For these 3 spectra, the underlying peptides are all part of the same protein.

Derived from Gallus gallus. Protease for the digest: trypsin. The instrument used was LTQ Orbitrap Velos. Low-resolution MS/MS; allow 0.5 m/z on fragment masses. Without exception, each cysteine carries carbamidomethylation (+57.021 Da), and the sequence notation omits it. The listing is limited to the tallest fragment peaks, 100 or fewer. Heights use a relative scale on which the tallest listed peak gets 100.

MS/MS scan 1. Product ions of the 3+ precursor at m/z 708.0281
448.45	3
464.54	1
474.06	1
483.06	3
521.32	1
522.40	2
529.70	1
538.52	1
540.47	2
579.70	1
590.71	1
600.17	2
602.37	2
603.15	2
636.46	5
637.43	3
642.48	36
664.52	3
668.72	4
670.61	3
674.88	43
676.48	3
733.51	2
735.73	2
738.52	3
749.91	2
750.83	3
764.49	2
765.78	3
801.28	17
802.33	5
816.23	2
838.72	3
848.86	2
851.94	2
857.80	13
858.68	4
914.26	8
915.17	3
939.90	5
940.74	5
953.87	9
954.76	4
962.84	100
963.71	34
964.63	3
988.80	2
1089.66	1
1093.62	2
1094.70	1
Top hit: TPPLITDYKEYHTDTTVK
P(correct): 99%
Not ruled out: none in contention
Matched peaks: 448.45 = y4; 483.06 = y8^2; 642.48 = y16^3; 664.52 = y6; 738.52 = b7; 801.28 = y13^2 or y7; 857.80 = y14^2; 914.26 = y15^2; 953.87 = y16-H2O^2; 962.84 = y16^2

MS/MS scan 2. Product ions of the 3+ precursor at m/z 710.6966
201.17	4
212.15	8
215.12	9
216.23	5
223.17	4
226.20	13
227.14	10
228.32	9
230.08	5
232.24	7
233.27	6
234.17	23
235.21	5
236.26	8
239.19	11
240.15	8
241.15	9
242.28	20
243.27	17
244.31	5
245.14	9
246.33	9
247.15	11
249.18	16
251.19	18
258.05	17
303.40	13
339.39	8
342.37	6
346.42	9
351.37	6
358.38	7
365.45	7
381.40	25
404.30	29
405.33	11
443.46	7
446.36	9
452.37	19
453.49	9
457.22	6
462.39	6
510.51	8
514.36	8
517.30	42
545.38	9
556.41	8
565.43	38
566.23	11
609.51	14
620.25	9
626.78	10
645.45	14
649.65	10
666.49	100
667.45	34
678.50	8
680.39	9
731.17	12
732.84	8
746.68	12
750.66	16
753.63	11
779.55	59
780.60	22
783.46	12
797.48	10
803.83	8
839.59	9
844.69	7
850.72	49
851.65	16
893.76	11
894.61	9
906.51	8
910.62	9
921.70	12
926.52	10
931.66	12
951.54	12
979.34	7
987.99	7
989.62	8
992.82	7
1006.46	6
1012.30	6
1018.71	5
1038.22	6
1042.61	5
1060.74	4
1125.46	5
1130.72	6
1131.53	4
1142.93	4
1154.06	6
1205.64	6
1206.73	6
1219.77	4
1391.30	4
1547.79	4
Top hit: IGFKYSGPEDDAAITLAFSK
P(correct): 99%
Not ruled out: none in contention
Matched peaks: 234.17 = y2; 381.40 = y3; 446.36 = b4; 452.37 = y4; 565.43 = y5; 566.23 = y5 M+1; 609.51 = b5; 666.49 = y6; 667.45 = y6 M+1; 678.50 = b6-H2O; 732.84 = b14^2; 753.63 = b7; 779.55 = y7; 780.60 = y7 M+1; 783.46 = b15^2; 850.72 = y8; 851.65 = y8 M+1; 921.70 = y9; 992.82 = b19^2; 1018.71 = y10-H2O; 1547.79 = b15-H2O

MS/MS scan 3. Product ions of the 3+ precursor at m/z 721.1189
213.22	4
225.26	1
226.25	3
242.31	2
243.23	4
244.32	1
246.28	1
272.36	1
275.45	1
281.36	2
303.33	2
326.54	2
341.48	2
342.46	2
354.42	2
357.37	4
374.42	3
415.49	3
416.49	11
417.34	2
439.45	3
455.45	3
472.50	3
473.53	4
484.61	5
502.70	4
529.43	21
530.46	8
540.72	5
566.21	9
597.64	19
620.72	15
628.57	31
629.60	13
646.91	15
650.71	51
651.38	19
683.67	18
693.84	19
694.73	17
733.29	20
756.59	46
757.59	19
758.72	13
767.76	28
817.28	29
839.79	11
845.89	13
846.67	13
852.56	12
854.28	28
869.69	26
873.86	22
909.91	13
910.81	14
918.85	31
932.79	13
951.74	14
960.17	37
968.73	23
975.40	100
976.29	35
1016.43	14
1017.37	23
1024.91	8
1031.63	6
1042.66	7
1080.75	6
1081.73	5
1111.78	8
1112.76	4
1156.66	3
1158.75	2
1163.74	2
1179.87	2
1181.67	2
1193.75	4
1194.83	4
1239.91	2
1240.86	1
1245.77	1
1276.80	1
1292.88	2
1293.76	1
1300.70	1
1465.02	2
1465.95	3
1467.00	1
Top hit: IVIENKPKKELIQVLIQR
P(correct): 99%
Not ruled out: none in contention
Matched peaks: 213.22 = b2; 303.33 = y2; 326.54 = b3; 416.49 = y3; 417.34 = y3 M+1; 455.45 = b4; 529.43 = y4; 530.46 = y4 M+1; 620.72 = y10^2 or b16^3; 628.57 = y5; 629.60 = y5 M+1; 646.91 = b11^2; 650.71 = y16^3; 683.67 = y17^3; 733.29 = y12^2; 756.59 = y6; 757.59 = y6 M+1; 767.76 = b13^2; 817.28 = b14^2; 852.56 = y7-NH3; 854.28 = y14^2; 869.69 = y7; 873.86 = b15^2; 918.85 = y15^2; 975.40 = y16^2; 1024.91 = y17^2; 1111.78 = y9; 1112.76 = y9 M+1; 1179.87 = b10; 1239.91 = y10; 1240.86 = y10 M+1; 1292.88 = b11; 1293.76 = b11 M+1; 1465.02 = y12

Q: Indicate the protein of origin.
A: DNA topoisomerase 2-alpha (TOP2A, O42130).